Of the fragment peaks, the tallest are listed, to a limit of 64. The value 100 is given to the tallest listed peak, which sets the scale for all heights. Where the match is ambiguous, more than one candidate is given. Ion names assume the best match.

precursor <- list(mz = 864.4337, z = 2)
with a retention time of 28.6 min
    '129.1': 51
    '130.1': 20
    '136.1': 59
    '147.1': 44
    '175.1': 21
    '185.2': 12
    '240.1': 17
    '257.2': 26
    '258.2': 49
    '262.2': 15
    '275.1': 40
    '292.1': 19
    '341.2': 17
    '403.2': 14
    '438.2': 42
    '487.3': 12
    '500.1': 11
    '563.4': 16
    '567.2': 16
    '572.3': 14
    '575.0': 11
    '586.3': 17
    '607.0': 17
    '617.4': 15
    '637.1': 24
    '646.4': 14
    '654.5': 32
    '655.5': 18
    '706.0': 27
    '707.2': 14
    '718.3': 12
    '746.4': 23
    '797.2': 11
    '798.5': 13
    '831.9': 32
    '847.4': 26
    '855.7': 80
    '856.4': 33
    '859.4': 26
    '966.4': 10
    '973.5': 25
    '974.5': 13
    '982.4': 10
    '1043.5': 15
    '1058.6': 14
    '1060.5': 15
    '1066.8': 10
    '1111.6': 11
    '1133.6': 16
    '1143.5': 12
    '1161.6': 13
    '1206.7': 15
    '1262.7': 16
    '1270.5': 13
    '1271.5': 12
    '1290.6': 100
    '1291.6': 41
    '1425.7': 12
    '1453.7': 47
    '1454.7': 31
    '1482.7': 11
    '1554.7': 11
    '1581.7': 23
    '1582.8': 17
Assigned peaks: [(147.1, "y1"), (275.1, "y2"), (438.2, "y3"), (567.2, "y4"), (982.4, "y8"), (1111.6, "y9"), (185.2, "b2"), (341.2, "b3"), (617.4, "b5"), (746.4, "b6"), (859.4, "b7"), (973.5, "b8"), (487.3, "b8++"), (1060.5, "b9"), (1161.6, "b10"), (1290.6, "b11"), (1453.7, "b12"), (1581.7, "b13"), (129.1, "y1-H2O"), (257.2, "y2-H2O"), (1043.5, "b9-NH3"), (1143.5, "b10-H2O"), (1133.6, "a10"), (1425.7, "a12"), (718.3, "a6 or b12-H2O++"), (855.7, "precursor-H2O++"), (856.4, "precursor-NH3++"), (136.1, "Y immonium"), (974.5, "b8 13C"), (1291.6, "b11 13C"), (1454.7, "b12 13C"), (1582.8, "b13 13C")]
Best candidate: LARFEELNSTEYQK, firm, 99%
Mods: none
Chemical formula: C76H118N20O26
Precursor mass error: +0.1 ppm
Matched intensity: 62%
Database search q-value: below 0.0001

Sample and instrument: Proteolytic enzyme: trypsin. The peptide ions were fragmented by HCD; the mass spectrometer was Orbitrap Fusion. The fragment scans are low resolution (about ±0.5 m/z).